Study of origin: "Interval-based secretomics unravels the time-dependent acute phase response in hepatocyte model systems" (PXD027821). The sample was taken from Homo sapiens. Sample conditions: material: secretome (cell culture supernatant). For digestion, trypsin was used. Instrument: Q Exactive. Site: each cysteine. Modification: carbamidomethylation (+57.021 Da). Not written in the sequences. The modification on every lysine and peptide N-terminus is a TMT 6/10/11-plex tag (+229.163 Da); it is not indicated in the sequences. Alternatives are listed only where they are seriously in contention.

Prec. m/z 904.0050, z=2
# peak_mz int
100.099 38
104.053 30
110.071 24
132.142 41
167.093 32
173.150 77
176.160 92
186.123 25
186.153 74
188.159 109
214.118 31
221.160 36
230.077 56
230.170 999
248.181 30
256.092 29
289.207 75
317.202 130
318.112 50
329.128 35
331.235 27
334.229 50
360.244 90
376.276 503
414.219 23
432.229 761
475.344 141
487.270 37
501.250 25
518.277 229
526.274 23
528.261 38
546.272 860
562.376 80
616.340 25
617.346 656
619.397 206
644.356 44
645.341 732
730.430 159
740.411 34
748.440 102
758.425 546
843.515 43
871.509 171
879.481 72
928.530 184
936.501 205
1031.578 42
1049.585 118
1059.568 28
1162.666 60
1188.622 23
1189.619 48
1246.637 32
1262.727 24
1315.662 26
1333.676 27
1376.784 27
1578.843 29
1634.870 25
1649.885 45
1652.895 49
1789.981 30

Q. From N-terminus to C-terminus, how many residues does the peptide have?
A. Residue count: 13.

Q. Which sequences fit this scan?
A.
  SDNVLLGMEGSVK | almost certain, 99%

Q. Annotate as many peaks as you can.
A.
mz,ion
104.053,imm(M)
186.123,internal-NV-CO
214.118,internal-NV
230.077,internal-DN
230.170,tag ion
289.207,a1
317.202,b1
318.112,internal-GME
376.276,y1
414.219,b2-H2O
432.229,b2
475.344,y2
518.277,a3
528.261,b3-H2O
546.272,b3
562.376,y3
617.346,a4
619.397,y4
645.341,b4
730.430,y5-H2O
740.411,b5-H2O
748.440,y5
758.425,b5
843.515,a6
871.509,b6
879.481,y6
928.530,b7
936.501,y7
1031.578,y8-H2O
1049.585,y8
1059.568,b8
1162.666,y9
1188.622,b9

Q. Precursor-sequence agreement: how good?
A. The calculated m/z is 904.0054, so the error is -0.5 ppm.

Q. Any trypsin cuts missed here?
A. None present.

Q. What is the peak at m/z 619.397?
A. m/z 619.397 is identified as y4, representing the last 4 residues (GSVK), charge 1+.

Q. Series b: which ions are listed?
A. b1, b2, b3, b4, b5, b6, b7, b8 and b9.